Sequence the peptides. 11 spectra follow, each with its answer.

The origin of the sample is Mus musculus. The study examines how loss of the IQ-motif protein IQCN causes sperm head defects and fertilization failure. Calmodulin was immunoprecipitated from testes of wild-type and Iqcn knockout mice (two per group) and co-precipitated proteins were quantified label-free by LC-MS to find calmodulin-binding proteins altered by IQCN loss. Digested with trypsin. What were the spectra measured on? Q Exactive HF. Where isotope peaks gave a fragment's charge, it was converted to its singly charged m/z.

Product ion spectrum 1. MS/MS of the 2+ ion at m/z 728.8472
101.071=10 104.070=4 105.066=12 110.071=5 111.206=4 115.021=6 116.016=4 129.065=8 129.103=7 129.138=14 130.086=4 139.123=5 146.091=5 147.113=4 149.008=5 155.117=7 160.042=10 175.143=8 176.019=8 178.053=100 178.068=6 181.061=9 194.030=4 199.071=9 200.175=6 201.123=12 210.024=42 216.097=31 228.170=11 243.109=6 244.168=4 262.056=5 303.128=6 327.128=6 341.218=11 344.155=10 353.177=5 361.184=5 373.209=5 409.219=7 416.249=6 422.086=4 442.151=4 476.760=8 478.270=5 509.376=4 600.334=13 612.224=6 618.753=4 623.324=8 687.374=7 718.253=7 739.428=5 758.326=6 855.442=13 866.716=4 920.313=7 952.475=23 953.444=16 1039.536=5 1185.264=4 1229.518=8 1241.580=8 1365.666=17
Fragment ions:
* 147.113 = y1
* 416.249 = y4
* 600.334 = y6
* 687.374 = y7
* 855.442 = y9
* 476.760 = y10(2+)
* 1039.536 = y11
* 1241.580 = y13
* 216.097 = b2
* 303.128 = b3
* 129.103 = y1-H2O
* 130.086 = y1-NH3
* 201.123 = y2-NH3
* 199.071 = b2-NH3
* 101.071 = immonium Q
First choice: SQSDSPPASPSPTAK [0.99]
Mass error: -3.0 ppm
Matched intensity: 23%
Bond coverage: 9 of 14

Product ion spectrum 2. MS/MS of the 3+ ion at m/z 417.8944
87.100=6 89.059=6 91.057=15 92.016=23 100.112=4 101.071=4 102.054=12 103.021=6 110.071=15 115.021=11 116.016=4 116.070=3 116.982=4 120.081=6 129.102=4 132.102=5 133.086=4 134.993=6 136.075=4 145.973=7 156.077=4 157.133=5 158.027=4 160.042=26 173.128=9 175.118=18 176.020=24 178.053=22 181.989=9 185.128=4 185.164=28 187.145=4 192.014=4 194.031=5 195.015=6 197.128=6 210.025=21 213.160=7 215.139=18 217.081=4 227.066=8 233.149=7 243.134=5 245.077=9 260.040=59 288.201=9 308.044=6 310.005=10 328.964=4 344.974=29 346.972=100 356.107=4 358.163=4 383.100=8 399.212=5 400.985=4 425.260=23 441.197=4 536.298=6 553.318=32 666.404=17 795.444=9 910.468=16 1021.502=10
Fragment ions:
* 175.118 = y1
* 288.201 = y2
* 425.260 = y3
* 553.318 = y4
* 666.404 = y5
* 795.444 = y6
* 910.468 = y7
* 213.160 = b2
* 536.298 = y4-NH3
* 1021.502 = y8-H2O
* 185.164 = a2
* 358.163 = int(LED)
* 101.071 = immonium Q
* 102.054 = immonium E
* 110.071 = immonium H
First choice: VLEDEIQHLR [0.99]
Mass error: -0.4 ppm
Matched intensity: 28%
Bond coverage: 8 of 9

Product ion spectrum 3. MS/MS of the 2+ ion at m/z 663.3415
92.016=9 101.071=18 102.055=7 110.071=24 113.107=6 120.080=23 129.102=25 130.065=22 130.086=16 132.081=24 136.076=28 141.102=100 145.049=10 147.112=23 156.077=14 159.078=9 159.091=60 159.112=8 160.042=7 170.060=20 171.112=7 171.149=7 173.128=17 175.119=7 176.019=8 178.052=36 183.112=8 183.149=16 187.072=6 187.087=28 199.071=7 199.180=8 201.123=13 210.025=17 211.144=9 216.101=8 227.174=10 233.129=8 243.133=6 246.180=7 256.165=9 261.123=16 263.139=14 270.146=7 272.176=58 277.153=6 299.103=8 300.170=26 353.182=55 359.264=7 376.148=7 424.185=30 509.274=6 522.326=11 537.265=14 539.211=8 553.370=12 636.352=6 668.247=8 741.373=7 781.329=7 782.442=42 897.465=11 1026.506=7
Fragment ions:
* 147.112 = y1
* 246.180 = y2
* 359.264 = y3
* 522.326 = y4
* 782.442 = y6
* 897.465 = y7
* 1026.506 = y8
* 300.170 = b2
* 129.102 = y1-H2O
* 130.086 = y1-NH3
* 272.176 = a2
* 376.148 = int(DPY)
* 424.185 = int(PYY)
* 537.265 = int(PYYL)
* 539.211 = int(DPYY)
* 102.055 = immonium E
* 136.076 = immonium Y
* 159.091 = immonium W
First choice: LWEDPYYLVK [0.99]
Mass error: -1.4 ppm
Matched intensity: 36%
Bond coverage: 7 of 9

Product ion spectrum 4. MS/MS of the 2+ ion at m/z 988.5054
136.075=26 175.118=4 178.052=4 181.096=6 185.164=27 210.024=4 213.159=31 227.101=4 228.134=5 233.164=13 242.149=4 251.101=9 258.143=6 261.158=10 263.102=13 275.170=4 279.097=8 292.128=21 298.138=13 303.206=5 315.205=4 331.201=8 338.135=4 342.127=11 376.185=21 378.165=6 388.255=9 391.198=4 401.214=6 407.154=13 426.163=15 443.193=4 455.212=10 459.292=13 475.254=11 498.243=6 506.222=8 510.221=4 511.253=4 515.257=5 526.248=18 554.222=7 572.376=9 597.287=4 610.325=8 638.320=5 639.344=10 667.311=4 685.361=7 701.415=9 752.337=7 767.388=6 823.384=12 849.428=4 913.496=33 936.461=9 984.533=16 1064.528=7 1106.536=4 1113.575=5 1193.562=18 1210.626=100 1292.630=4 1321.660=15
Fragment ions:
* 275.170 = y2
* 388.255 = y3
* 459.292 = y4
* 572.376 = y5
* 701.415 = y6
* 913.496 = y8
* 984.533 = y9
* 1113.575 = y10
* 1210.626 = y11
* 213.159 = b2
* 475.254 = b4
* 638.320 = b5
* 258.143 = y2-NH3
* 1321.660 = y12-NH3
* 185.164 = a2
* 610.325 = a5
* 227.101 = int(PE)
* 233.164 = int(LF-CO)
* 242.149 = int(LQ)
* 251.101 = int(DY-CO)
* 261.158 = int(LF)
* 263.102 = int(FD)
* 279.097 = int(DY)
* 292.128 = int(YQ)
* 298.138 = int(PEA)
* 342.127 = int(PDE)
* 376.185 = int(LFD)
* 407.154 = int(DYQ)
* 426.163 = int(FDY)
* 455.212 = int(PDEL)
* 510.221 = int(PEAPD)
* 526.248 = int(PDELA)
* 554.222 = int(FDYQ)
* 136.075 = immonium Y
First choice: VLFDYQPEAPDELALQK [0.99]
Mass error: +1.2 ppm
Matched intensity: 74%
Bond coverage: 12 of 16

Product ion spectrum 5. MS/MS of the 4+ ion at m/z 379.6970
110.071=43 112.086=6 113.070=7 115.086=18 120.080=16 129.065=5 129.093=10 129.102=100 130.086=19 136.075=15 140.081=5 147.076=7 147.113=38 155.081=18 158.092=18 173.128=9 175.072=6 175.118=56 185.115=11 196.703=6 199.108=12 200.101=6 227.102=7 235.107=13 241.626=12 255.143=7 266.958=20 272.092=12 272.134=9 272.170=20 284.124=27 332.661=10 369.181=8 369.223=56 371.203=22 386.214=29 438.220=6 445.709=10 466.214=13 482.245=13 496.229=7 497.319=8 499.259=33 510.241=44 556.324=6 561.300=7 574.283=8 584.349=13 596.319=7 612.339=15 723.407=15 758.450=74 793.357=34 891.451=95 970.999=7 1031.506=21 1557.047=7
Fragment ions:
* 175.118 = y1
* 272.170 = y2
* 369.223 = y3
* 185.115 = y3(2+)
* 497.319 = y4
* 723.407 = y6
* 272.134 = b2
* 510.241 = b4
* 332.661 = b6(2+)
* 793.357 = b7
* 445.709 = b8(2+)
* 574.283 = b10(2+)
* 158.092 = y1-NH3
* 255.143 = y2-NH3
* 482.245 = a4
* 284.124 = int(PGE)
* 110.071 = immonium H
* 112.086 = immonium R-NH3
First choice: RDTHPGEPEKPPR [0.99]
Mass error: -0.1 ppm
Matched intensity: 35%
Bond coverage: 9 of 12

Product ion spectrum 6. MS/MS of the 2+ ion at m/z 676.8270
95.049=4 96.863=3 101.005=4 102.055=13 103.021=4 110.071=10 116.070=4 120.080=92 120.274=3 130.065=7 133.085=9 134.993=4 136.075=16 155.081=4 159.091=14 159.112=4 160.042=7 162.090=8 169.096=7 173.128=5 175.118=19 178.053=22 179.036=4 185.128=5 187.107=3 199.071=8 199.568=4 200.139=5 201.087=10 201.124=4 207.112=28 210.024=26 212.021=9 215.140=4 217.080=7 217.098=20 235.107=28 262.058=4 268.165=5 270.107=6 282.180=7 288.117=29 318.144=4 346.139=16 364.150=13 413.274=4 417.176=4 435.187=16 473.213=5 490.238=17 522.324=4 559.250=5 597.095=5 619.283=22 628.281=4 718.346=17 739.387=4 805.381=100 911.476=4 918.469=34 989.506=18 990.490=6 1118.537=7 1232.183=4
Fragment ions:
* 175.118 = y1
* 805.381 = y6
* 918.469 = y7
* 989.506 = y8
* 1118.537 = y9
* 235.107 = b2
* 364.150 = b3
* 435.187 = b4
* 217.098 = b2-H2O
* 346.139 = b3-H2O
* 417.176 = b4-H2O
* 207.112 = a2
* 185.128 = int(AL)
* 201.087 = int(AE)
* 102.055 = immonium E
* 136.075 = immonium Y
First choice: YAEALRDETER [0.95]
Mass error: +1.9 ppm
Matched intensity: 44%
Bond coverage: 5 of 10

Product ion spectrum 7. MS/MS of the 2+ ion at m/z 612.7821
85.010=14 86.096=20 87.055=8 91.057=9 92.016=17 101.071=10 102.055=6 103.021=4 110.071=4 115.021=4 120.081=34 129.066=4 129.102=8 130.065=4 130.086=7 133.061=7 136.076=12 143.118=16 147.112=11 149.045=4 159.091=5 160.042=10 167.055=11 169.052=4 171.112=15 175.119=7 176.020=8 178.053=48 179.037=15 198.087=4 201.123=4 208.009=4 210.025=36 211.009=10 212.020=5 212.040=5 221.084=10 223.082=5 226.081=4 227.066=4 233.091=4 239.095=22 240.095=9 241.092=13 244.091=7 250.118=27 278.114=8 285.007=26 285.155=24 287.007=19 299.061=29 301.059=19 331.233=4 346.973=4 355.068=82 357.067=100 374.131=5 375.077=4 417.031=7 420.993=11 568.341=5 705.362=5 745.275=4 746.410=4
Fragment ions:
* 147.112 = y1
* 331.233 = y3
* 705.362 = y6
* 244.091 = b2
* 129.102 = y1-H2O
* 130.086 = y1-NH3
* 226.081 = b2-H2O
* 227.066 = b2-NH3
* 374.131 = b3-NH3
* 745.275 = b6-H2O
* 101.071 = a1
* 86.096 = immonium L/I
* 102.055 = immonium E
* 120.081 = immonium F
First choice: QDFEDQMALK [0.90]
Mass error: +0.3 ppm
Matched intensity: 15%
Bond coverage: 4 of 9

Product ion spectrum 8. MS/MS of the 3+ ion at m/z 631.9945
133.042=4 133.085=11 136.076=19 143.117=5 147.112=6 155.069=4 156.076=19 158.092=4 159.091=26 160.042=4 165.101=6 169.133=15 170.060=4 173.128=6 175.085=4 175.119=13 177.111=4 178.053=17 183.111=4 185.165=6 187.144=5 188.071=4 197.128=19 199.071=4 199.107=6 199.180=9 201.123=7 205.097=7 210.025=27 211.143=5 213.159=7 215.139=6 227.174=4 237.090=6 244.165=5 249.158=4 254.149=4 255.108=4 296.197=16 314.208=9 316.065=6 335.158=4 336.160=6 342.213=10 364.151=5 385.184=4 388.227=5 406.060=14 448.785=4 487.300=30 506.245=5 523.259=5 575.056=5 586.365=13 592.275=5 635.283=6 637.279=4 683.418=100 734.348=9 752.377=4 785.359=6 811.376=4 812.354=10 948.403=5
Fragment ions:
* 175.119 = y1
* 388.227 = y3
* 487.300 = y4
* 586.365 = y5
* 683.418 = y6
* 342.213 = y6(2+)
* 201.123 = b2
* 158.092 = y1-NH3
* 183.111 = b2-H2O
* 173.128 = a2
* 296.197 = int(VPV)
* 364.151 = int(SFE)
First choice: LSFEQGSSEFVPVVVNR [0.90]
Mass error: -0.8 ppm
Matched intensity: 35%
Bond coverage: 6 of 16

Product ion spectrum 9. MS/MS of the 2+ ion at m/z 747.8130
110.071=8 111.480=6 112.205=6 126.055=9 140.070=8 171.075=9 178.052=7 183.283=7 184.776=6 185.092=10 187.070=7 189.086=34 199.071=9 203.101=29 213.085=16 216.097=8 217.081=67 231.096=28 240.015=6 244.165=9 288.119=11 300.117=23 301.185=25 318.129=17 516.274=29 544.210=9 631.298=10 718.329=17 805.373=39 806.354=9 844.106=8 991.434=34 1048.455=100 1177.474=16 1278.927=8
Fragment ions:
* 244.165 = y2
* 301.185 = y3
* 516.274 = y5
* 631.298 = y6
* 718.329 = y7
* 805.373 = y8
* 991.434 = y10
* 1048.455 = y11
* 1177.474 = y12
* 217.081 = b2
* 318.129 = b3
* 199.071 = b2-H2O
* 300.117 = b3-H2O
* 189.086 = a2
* 187.070 = int(EG)
* 203.101 = int(ET-CO)
* 213.085 = int(ET-H2O)
* 216.097 = int(SQ)
* 231.096 = int(ET)
* 288.119 = int(TEG)
First choice: SETEGGESSDSQGPK [0.99]
Mass error: -0.2 ppm
Matched intensity: 82%
Bond coverage: 10 of 14

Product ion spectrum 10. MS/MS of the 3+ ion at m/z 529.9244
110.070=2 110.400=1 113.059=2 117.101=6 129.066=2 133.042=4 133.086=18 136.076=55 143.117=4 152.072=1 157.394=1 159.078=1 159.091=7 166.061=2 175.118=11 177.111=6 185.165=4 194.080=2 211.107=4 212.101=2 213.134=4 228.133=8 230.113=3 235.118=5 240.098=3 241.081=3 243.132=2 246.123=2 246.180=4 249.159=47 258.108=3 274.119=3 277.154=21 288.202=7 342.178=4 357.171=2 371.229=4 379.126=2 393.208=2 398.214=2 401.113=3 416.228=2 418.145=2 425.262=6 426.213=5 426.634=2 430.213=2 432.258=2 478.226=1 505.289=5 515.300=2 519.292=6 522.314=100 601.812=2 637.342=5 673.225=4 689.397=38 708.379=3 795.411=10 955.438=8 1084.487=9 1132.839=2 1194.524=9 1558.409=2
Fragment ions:
* 175.118 = y1
* 288.202 = y2
* 425.262 = y3
* 213.134 = y3(2+)
* 522.314 = y4
* 637.342 = y5
* 708.379 = y6
* 795.411 = y7
* 398.214 = y7(2+)
* 955.438 = y8
* 478.226 = y8(2+)
* 1084.487 = y9
* 277.154 = b2
* 505.289 = y4-NH3
* 1194.524 = y10-H2O
* 249.159 = a2
* 159.078 = int(SA)
* 228.133 = int(VQ)
* 230.113 = int(QE-CO)
* 235.118 = int(PH)
* 240.098 = int(QE-H2O)
* 258.108 = int(QE)
* 110.070 = immonium H
* 133.042 = immonium C(cam)
* 136.076 = immonium Y
First choice: YLVQEC[Carbamidomethyl]SADPHLR [0.99]
Mass error: +0.2 ppm
Matched intensity: 67%
Bond coverage: 10 of 12

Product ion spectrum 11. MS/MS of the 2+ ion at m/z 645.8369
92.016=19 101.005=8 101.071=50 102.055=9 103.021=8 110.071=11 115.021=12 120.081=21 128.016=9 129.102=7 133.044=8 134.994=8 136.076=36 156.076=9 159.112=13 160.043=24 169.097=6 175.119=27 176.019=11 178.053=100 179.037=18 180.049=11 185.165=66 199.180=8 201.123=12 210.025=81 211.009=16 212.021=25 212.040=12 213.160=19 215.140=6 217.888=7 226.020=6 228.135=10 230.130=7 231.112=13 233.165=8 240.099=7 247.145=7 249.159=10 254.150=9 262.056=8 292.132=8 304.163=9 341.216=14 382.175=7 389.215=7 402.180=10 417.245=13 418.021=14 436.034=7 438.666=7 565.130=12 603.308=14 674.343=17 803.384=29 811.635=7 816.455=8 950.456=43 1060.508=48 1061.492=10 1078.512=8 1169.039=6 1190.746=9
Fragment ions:
* 175.119 = y1
* 304.163 = y2
* 417.245 = y3
* 674.343 = y5
* 803.384 = y6
* 950.456 = y7
* 1078.512 = y8
* 213.160 = b2
* 341.216 = b3
* 1060.508 = y8-H2O
* 1061.492 = y8-NH3
* 185.165 = a2
* 101.071 = immonium Q
* 102.055 = immonium E
* 120.081 = immonium F
First choice: LVQFEQEIER [0.99]
Mass error: -1.8 ppm
Matched intensity: 36%
Bond coverage: 7 of 9